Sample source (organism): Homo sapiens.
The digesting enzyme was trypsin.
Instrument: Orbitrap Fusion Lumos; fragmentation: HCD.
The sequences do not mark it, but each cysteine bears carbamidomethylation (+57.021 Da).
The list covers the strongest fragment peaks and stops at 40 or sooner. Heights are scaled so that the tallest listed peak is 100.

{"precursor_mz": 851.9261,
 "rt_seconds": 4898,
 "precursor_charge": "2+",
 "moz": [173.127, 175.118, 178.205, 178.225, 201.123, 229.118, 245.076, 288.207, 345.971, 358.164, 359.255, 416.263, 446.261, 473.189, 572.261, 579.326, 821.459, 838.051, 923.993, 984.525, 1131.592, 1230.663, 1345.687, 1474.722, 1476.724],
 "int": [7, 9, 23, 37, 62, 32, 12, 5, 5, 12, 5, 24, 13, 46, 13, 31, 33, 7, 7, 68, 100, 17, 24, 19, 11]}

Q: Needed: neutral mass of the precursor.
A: 1701.838 Da, obtained as 2 × (m/z − 1.00728).

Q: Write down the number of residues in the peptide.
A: Residues: 13.

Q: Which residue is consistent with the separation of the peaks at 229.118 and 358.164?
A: Observed 129.046, residue mass 129.043, matched to glutamate (E).

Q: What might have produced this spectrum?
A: DIEDVFYK(+114.04)YGAIR (99%)

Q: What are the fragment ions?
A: y1 175.12; y2 288.21; y4 416.26; y5 579.33; y6 821.46; y7 984.53; y8 1131.59; y9 1230.66; y10 1345.69; y11 1474.72; b2 229.12; b3 358.16; b4 473.19; b5 572.26; a2 201.12; int(ED) 245.08